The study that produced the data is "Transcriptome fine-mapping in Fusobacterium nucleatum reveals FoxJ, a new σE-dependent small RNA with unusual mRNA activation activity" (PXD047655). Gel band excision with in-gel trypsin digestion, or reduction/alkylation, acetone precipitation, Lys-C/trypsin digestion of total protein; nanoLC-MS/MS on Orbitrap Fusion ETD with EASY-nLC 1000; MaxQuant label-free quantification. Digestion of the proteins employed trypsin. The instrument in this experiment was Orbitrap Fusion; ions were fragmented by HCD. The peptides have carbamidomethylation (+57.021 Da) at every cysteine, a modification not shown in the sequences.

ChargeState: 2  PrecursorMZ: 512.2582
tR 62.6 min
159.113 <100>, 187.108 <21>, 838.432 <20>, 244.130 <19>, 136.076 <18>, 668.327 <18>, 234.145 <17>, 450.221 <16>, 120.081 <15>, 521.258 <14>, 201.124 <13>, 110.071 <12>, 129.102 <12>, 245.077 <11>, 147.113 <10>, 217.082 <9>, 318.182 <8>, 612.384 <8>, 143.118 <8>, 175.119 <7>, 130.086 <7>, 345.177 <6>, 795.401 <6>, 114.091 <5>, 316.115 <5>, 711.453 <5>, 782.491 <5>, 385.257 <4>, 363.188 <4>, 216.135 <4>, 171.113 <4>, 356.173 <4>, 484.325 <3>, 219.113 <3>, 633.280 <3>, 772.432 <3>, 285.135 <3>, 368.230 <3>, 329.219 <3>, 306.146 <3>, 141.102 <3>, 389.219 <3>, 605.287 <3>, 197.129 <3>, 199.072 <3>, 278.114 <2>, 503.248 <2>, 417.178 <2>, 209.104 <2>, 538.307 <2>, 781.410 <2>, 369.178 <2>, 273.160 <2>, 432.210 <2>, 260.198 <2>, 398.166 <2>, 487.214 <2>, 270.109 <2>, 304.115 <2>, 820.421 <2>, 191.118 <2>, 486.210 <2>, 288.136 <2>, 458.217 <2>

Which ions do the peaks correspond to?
[(147.113, "y1+"), (260.198, "y2+"), (538.307, "y4+"), (278.114, "b3+"), (486.210, "b5+"), (633.280, "b6+"), (129.102, "y1-H2O+"), (130.086, "y1-NH3+"), (458.217, "a5+"), (605.287, "a6+"), (110.071, "imm H"), (120.081, "imm F"), (136.076, "imm Y")]

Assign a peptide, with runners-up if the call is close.
GGYAHFMIK
Certainty: firm
Likely also present: SVGLFASESK (2+, m/z 512.77): b2+ 187.108, y2+ 234.145, b3+ 244.130, y3+ 363.188, y4+ 450.221, y5+ 521.258, y6+ 668.327, y7+ 781.410, y8+ 838.432